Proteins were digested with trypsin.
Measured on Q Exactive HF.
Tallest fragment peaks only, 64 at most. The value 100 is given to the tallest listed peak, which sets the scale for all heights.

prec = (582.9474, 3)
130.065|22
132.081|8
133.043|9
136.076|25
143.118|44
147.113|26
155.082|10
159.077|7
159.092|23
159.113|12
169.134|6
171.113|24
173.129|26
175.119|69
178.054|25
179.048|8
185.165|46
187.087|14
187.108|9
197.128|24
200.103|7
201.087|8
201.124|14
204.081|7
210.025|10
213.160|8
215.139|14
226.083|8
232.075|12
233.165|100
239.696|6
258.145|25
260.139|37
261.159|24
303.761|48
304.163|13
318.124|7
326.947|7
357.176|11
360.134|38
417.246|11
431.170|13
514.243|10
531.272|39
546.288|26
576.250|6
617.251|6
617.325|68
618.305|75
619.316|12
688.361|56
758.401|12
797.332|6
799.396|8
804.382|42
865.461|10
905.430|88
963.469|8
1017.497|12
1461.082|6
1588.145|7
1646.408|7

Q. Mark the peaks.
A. y1 +R (175.119), y2 +E (304.163), y3 +L (417.246), y4 +E (546.288), y5 +A (617.325), y6 +A (688.361), y9 +SNQ (1017.497), b2 +C(+57.02)A (232.075), b3 +Q (360.134), b4 +A (431.170), b5 +W (617.251), y7-NH3 (799.396), a1 (133.043), a2 (204.081), immonium W (159.092)

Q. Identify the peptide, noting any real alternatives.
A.
- C(+57.02)AQAWLSNQAAELER, probability 99%
Further peaks fit a co-eluting peptide: FITWSPVC(+57.02)R (2+), giving b2 (261.159), y4 (531.272), y5 (618.305), y6 (804.382), y7 (905.430)